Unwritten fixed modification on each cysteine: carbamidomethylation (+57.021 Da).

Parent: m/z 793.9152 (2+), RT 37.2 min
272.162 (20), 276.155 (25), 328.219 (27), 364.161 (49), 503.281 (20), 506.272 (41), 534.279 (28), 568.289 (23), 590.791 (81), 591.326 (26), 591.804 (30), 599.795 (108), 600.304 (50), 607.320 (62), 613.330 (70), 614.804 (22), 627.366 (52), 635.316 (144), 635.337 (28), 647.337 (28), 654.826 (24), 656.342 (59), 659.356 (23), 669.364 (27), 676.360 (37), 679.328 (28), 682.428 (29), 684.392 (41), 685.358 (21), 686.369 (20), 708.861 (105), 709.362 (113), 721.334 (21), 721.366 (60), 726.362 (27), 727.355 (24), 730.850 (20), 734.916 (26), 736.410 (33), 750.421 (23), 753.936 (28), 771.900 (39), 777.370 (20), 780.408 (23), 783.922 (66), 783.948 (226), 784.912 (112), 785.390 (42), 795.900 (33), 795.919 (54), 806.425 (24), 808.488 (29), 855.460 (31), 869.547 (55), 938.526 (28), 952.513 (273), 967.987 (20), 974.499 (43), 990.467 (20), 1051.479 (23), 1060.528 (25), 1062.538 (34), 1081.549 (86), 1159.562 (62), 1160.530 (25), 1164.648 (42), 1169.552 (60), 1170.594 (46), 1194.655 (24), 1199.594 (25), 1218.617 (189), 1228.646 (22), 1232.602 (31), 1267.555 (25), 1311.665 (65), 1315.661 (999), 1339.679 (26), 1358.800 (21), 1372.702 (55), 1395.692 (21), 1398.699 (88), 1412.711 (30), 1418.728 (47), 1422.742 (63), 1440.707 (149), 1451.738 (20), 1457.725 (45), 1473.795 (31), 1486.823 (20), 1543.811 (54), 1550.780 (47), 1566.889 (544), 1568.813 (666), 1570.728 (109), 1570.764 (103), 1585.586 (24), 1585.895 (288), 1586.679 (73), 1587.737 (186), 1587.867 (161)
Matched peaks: 272.16 b3 | 276.16 y2 | 364.16 int(PHE) | 506.27 b5 | 590.79 b11-H2O++ | 599.80 b11++ | 607.32 a6 | 613.33 y5 | 635.32 b6 | 647.34 b12-H2O++ | 656.34 b12++ | 708.86 y12++ | 709.36 y12++ M+1 | 784.91 precursor-H2O++ | 785.39 precursor-NH3++ | 855.46 y7 | 952.51 y8 | 974.50 b9 | 1081.55 y9 | 1218.62 y10 | 1311.67 b12 | 1315.66 y11 | 1398.70 y12-H2O | 1412.71 a13 | 1440.71 b13
Best hit: GLTPHEPLESHIEK, 99%
Molecular formula: C70H111N19O23
Mass error: +3.7 ppm
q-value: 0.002
Precursor neutral mass: 1585.816 Da
Termini: one end was not made by the enzyme
Residues whose order the peaks leave open: G1-L2, L8-E9, S10-H11

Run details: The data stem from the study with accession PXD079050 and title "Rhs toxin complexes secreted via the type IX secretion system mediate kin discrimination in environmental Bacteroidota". Sample: Chryseobacterium nematophagum. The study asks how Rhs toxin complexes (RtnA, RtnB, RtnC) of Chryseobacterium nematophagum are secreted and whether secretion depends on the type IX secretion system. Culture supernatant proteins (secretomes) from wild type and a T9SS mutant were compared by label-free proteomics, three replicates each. Experimental condition: material: culture supernatant (secreted proteins); time: overnight culture; extract: TCA precipitation. The protease used was trypsin. Instrument | timsTOF HT.